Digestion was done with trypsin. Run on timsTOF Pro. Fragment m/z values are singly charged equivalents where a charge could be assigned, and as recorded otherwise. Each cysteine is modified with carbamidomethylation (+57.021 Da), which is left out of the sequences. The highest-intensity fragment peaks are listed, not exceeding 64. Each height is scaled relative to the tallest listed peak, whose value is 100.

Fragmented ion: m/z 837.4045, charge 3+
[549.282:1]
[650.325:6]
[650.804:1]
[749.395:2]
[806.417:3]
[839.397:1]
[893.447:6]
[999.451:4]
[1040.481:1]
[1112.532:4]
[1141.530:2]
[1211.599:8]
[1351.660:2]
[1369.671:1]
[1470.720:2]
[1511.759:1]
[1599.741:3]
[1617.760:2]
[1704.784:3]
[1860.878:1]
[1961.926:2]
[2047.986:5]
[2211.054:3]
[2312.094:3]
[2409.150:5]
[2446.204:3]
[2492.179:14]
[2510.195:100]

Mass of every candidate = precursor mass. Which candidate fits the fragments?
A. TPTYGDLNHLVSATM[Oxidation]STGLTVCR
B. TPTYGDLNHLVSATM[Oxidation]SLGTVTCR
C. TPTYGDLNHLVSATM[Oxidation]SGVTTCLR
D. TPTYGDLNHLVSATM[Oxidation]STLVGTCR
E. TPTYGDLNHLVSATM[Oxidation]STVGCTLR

Choose C, TPTYGDLNHLVSATM[Oxidation]SGVTTCLR.

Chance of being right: 0.99
Peak annotations:
549.282: y4
650.325: y5
749.395: y6
806.417: y7
893.447: y8
999.451: b9
1040.481: y9
1112.532: b10
1141.530: y10
1211.599: b11
1351.660: b13-H2O
1369.671: b13
1470.720: b14
1511.759: y14
1599.741: b15-H2O
1617.760: b15
1704.784: b16
1860.878: b18
1961.926: b19
2047.986: y19
2211.054: y20
2312.094: y21
2409.150: y22
2510.195: parent